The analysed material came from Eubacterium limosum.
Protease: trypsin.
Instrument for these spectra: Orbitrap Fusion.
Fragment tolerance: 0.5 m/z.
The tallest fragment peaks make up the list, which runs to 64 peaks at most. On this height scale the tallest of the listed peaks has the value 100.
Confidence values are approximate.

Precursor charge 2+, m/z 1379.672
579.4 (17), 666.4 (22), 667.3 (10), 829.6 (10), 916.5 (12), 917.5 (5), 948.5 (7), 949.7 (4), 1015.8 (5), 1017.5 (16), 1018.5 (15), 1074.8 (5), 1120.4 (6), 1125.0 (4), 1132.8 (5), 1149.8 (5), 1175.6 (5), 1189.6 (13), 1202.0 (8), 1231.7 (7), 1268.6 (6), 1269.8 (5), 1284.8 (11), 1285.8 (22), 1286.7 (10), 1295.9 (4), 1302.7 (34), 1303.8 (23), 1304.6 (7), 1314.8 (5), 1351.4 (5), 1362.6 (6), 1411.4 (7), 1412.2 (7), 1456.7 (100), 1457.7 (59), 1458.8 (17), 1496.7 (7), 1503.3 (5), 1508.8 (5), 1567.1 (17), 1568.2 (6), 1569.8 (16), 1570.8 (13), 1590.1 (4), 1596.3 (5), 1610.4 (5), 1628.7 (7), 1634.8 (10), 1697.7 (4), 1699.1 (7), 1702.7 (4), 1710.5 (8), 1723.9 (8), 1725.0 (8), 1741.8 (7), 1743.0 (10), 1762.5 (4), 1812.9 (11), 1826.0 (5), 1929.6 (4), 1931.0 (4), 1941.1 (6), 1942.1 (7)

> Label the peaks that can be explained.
{"y4": 579.4, "y5": 666.4, "y6": 829.6, "y7": 916.5, "y8": 1017.5, "y10": 1231.7, "y12": 1456.7, "y13": 1569.8, "y16": 1941.1, "b10": 1189.6, "b11": 1302.7, "b15": 1741.8, "b11-H2O": 1284.8, "b11-NH3": 1285.8, "b15-H2O": 1723.9, "b16-NH3": 1826.0, "y5 M+1": 667.3, "y7 M+1": 917.5, "b11-NH3 M+1": 1286.7, "b11 M+1": 1303.8, "y12 M+1": 1457.7, "y13 M+1": 1570.8, "y16 M+1": 1942.1}

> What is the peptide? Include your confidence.
FIDTILDENQLPQTLTSYSPC(+57.02)FR
ID confidence: confident
Other possibilities: none found

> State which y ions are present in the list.
y4, y5, y6, y7, y8, y10, y12, y13 and y16.

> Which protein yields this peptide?
Serine--tRNA ligase (serS, A0AAC9QUM4), residues 243 to 265.